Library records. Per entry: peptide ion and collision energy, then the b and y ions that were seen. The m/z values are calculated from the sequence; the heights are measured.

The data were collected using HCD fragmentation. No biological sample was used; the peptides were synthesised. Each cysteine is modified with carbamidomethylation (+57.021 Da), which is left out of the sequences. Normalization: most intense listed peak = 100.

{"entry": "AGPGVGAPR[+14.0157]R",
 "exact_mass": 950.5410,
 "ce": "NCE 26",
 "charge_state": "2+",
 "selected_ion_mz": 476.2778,
 "peaks": [[412.248,100,"y8++"],[570.347,37,"y5"],[440.759,34,"y9++"],[382.208,22,"b5"],[175.119,19,"y1"],[777.437,16,"b9"],[283.140,14,"b4"],[442.288,13,"y3"],[726.437,8,"y7"],[335.211,5,"y6++"],[510.267,4,"b7"],[513.326,4,"y4"],[669.415,4,"y6"],[285.677,3,"y5++"],[439.230,2,"b6"]]}

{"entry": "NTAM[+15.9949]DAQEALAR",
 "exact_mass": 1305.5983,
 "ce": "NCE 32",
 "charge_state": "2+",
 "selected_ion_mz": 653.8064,
 "peaks": [[873.442,100,"y8"],[216.098,69,"b2"],[758.416,57,"y7"],[687.378,56,"y6"],[1020.478,49,"y9"],[559.320,44,"y5"],[1091.515,34,"y10"],[430.277,32,"y4"],[246.156,25,"y2"],[287.135,19,"b3"],[359.240,18,"y3"],[175.119,16,"y1"],[510.743,10,"y9++"],[434.170,6,"b4"],[546.261,5,"y10++"],[549.197,3,"b5"],[620.234,3,"b6"],[877.336,2,"b8"],[748.293,1,"b7"]]}

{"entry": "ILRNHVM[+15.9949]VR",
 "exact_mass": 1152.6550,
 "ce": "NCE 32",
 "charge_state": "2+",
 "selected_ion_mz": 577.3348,
 "peaks": [[175.119,100,"y1"],[440.745,39,"b7++"],[733.447,33,"b6"],[383.277,28,"b3"],[634.378,28,"b5"],[771.393,20,"y6"],[657.350,17,"y5"],[274.187,15,"y2"],[367.227,14,"b6++"],[497.319,14,"b4"],[979.551,14,"b8"],[520.793,13,"y8++"],[227.175,11,"b2"],[421.223,10,"y3"],[490.279,10,"b8++"],[317.693,9,"b5++"],[520.291,8,"y4"],[880.482,8,"b7"],[464.251,7,"y7++"],[386.200,5,"y6++"]]}